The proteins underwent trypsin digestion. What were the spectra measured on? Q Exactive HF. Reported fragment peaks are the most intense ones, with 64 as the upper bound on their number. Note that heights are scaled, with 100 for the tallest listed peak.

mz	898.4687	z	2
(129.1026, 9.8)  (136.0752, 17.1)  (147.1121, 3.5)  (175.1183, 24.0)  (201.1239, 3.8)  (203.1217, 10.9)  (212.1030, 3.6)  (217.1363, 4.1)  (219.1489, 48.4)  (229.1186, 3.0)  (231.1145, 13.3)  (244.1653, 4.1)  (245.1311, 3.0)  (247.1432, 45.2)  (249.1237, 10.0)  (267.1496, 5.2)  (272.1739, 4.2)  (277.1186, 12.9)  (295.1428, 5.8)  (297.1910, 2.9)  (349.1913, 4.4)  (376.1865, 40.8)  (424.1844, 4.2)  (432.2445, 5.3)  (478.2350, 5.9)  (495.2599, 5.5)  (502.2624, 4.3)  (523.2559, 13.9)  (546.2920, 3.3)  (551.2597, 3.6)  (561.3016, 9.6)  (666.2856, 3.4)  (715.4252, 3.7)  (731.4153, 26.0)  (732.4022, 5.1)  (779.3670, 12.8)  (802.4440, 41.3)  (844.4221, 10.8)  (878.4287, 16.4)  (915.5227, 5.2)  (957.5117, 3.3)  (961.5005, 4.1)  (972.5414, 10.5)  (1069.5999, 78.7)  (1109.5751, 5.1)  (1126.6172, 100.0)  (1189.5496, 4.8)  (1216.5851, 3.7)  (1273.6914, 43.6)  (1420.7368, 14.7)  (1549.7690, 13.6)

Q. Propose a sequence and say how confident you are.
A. {"FVEFFGPGLAGLSLADR": "99%"}

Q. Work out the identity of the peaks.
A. 175.1183 = y1 | 201.1239 = int. LS | 212.1030 = int. GPG | 219.1489 = a2 | 229.1186 = int. VE | 247.1432 = b2 | 249.1237 = int. EF-CO | 267.1496 = int. FF-CO | 277.1186 = int. EF | 295.1428 = int. FF | 376.1865 = b3 | 424.1844 = int. EFF | 495.2599 = a4 | 523.2559 = b4 | 561.3016 = y5 | 731.4153 = y7 | 802.4440 = y8 | 915.5227 = y9 | 972.5414 = y10 | 1069.5999 = y11 | 1109.5751 = y12-NH3 | 1126.6172 = y12 | 1273.6914 = y13 | 1420.7368 = y14

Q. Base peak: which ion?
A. The signal at m/z 1126.6172 corresponds to y12, namely the last 12 residues (GPGLAGLSLADR), charge 1+.

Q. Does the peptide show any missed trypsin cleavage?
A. Missed cleavages: none.

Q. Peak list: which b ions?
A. b2, b3 and b4.

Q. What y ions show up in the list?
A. y1, y5, y7, y8, y9, y10, y11, y12, y13 and y14.